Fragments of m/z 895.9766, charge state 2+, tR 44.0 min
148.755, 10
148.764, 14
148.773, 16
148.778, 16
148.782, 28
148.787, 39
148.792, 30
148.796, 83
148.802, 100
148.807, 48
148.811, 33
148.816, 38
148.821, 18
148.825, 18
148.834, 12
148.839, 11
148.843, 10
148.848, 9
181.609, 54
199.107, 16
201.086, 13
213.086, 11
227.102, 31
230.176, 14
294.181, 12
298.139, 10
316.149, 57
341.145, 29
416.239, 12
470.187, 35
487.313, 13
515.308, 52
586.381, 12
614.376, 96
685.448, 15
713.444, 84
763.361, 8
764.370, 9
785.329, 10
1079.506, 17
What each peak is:
316.149 → y3 +PEA
785.329 → y7
416.239 → b2 +(tmt)-EG
515.308 → b3 +V
614.376 → b4 +V
713.444 → b5 +V
201.086 → y2-H2O
298.139 → y3-H2O
487.313 → a3
586.381 → a4
685.448 → a5
294.181 → int VPP
Best hit: (tmt)-EGVVVPPVPDQEPEA - 0.90
PTMs: a TMT 6/10/11-plex tag on the N-terminus
Chemical formula: C77[13C]4H128N17[15N]O27
Calculated mass: 1789.9301 Da
Precursor error: +4.8 ppm
Matched intensity: 34%
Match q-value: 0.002
Protein: Acetyl-coenzyme A carboxylase carboxyl transferase subunit beta (accD, P0A9Q6)
Protein positions: 290-304
Organism: Escherichia coli
Precursor neutral mass: 1789.939 Da
Residues whose order the peaks leave open: E1-G2, P6-V8, P9-E12, P13-A15

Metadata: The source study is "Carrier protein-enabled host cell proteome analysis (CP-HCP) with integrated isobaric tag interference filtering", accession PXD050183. The biological source of the sample is Escherichia coli. DH5-alpha E. coli grown in LB, lysed, trypsin-digested, TMT-labelled and multiplexed with varying carrier proteome and BSA; analysed on Orbitrap Fusion by data-dependent MS2 or SPS-MS3 with real-time search. Sample conditions: strain: DH5-alpha; material: cell lysate digest; medium: LB broth. Proteolysis: trypsin. Spectra were acquired by HCD fragmentation; the instrument was Orbitrap Fusion.